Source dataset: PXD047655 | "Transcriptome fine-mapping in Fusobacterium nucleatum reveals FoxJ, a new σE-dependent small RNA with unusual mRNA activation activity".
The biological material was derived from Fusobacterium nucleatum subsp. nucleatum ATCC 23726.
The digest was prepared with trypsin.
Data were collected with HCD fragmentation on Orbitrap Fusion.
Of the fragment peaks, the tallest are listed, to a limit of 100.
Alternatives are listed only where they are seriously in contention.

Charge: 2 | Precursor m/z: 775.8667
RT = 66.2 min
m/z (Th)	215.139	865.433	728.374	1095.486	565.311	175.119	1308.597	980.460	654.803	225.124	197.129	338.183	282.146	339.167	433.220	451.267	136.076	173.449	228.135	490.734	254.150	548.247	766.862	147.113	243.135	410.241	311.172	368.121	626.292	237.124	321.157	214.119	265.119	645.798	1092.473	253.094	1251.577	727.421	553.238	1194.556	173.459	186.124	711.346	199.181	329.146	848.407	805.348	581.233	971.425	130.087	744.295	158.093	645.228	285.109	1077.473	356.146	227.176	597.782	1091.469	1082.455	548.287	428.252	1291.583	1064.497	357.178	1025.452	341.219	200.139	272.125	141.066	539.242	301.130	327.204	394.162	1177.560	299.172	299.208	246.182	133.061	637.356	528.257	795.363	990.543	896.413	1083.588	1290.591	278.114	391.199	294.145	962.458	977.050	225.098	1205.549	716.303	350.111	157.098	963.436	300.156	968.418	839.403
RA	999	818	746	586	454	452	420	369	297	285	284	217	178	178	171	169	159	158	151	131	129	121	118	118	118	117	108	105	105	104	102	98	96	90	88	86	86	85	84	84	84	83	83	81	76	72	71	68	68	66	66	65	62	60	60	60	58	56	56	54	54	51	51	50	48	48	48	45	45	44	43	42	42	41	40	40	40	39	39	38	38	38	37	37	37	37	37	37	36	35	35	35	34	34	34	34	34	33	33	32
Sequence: ELGGVDDHYNLYR (99%)
Chemical formula: C68H99N19O23
Precursor error: +1.8 ppm
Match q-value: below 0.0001
From protein: M18 family aminopeptidase (HMPREF0397_1392, D5RDV7)
Position in protein: 409-421
Protein's organism: Fusobacterium nucleatum
Order not shown by the fragments: none
Annotated peaks: immonium Y = 136.076, int. GV = 157.098, y1-NH3 = 158.093, y1 = 175.119, int. NL-CO = 200.139, int. GGV = 214.119, a2 = 215.139, int. DH-CO = 225.098, b2-H2O = 225.124, int. NL = 228.135, b2 = 243.135, int. DH = 253.094, int. GVD = 272.125, int. YN = 278.114, b3-H2O = 282.146, b3 = 300.156, int. HY = 301.130, y2-NH3 = 321.157, int. LGGV = 327.204, int. GGVD = 329.146, y2 = 338.183, b4-H2O = 339.167, b4 = 357.178, int. DDH = 368.121, int. YNL = 391.199, y6^2 = 433.220, y3 = 451.267, y7^2 = 490.734, int. HYNL = 528.257, y8-H2O^2 = 539.242, y8^2 = 548.247, y4-NH3 = 548.287, y4 = 565.311, y9^2 = 597.782, y10^2 = 626.292, y11-H2O^2 = 645.798, y11^2 = 654.803, y12^2 = 711.346, y5 = 728.374, precursor-H2O^2 = 766.862, b8-H2O = 805.348, y6-NH3 = 848.407, y6 = 865.433, y7-H2O = 962.458, y7-NH3 = 963.436, b9-H2O = 968.418, y7 = 980.460, y8-H2O = 1077.473, b10-H2O = 1082.455, y8 = 1095.486, y9 = 1194.556, y10 = 1251.577, y11-H2O = 1290.591, y11-NH3 = 1291.583, y11 = 1308.597